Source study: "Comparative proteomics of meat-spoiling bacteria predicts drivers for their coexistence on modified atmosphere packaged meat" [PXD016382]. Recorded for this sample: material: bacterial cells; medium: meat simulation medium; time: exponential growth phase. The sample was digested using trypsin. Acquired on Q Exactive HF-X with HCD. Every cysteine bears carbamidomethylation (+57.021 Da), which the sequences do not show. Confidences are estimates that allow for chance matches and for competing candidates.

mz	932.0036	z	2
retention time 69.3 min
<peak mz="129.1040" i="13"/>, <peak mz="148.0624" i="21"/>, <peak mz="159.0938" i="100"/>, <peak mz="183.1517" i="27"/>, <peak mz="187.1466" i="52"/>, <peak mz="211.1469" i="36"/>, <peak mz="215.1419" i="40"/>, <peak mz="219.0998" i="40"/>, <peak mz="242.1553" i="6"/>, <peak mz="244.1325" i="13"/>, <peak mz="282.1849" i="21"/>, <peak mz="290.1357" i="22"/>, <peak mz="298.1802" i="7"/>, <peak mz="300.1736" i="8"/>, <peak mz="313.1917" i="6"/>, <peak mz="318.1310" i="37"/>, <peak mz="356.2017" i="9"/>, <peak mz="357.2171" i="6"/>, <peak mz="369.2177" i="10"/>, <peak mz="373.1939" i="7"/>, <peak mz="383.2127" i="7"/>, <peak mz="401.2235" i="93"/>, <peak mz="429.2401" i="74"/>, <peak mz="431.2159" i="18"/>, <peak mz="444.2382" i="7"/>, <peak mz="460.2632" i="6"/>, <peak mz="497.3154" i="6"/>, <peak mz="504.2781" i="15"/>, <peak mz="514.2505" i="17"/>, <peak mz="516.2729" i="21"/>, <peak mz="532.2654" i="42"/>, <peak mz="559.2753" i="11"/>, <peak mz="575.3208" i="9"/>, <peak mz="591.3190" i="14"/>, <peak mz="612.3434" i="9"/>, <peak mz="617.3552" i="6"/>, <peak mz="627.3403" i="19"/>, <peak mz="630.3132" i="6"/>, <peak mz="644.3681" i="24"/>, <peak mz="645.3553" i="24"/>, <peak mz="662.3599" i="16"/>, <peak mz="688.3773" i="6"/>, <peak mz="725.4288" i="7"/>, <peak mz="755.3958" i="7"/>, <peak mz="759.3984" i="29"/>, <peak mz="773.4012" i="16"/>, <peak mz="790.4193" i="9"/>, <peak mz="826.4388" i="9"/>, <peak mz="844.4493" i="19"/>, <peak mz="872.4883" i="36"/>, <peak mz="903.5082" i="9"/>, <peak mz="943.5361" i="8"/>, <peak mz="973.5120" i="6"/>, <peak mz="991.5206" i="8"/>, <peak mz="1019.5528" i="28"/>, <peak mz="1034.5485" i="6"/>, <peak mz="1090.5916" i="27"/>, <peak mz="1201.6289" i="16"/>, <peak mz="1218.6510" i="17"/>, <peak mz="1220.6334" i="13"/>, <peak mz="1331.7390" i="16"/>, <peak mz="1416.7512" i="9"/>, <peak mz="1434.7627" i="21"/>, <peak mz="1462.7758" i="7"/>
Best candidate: TIWMLQAFLDKSPLAE
Posterior probability: 0.99
Other contenders: -
Calculated mass: 1861.9648 Da; Error: +14.9 ppm; Intensity explained: 86%; Bond coverage: 13 of 15; Measured neutral mass: 1861.993 Da; Order not fixed by the main ion series: T1-I2, P13-L14
Ions assigned: y1 +E at 148.0624; y2 +A at 219.0998; y4 +PL at 429.2401; y5 +S at 516.2729; y6 +K at 644.3681; y7 +D at 759.3984; y8 +L at 872.4883; y9 +F at 1019.5528; y10 +A at 1090.5916; y11 +Q at 1218.6510; y12 +L at 1331.7390; y13 +M at 1462.7758; b2 +TI at 215.1419; b3 +W at 401.2235; b4 +M at 532.2654; b5 +L at 645.3553; b7 +QA at 844.4493; b8 +F at 991.5206; b12 at 1434.7627; b3-H2O at 383.2127; b4-H2O at 514.2505; b5-H2O at 627.3403; b6-H2O at 755.3958; b7-H2O at 826.4388; b8-H2O at 973.5120; b10-H2O at 1201.6289; b12-H2O at 1416.7512; a2 at 187.1466; a5 at 617.3552; internal PL-CO at 183.1517; internal PL at 211.1469; internal LQ at 242.1553; internal DK at 244.1325; internal PLA at 282.1849; internal WM-CO at 290.1357; internal SPL at 298.1802; internal IW at 300.1736; internal LQA at 313.1917; internal WM at 318.1310; internal LDK at 357.2171; internal SPLA at 369.2177; internal MLQ at 373.1939; internal IWM at 431.2159; internal LQAF at 460.2632; internal WMLQ at 559.2753; imm W at 159.0938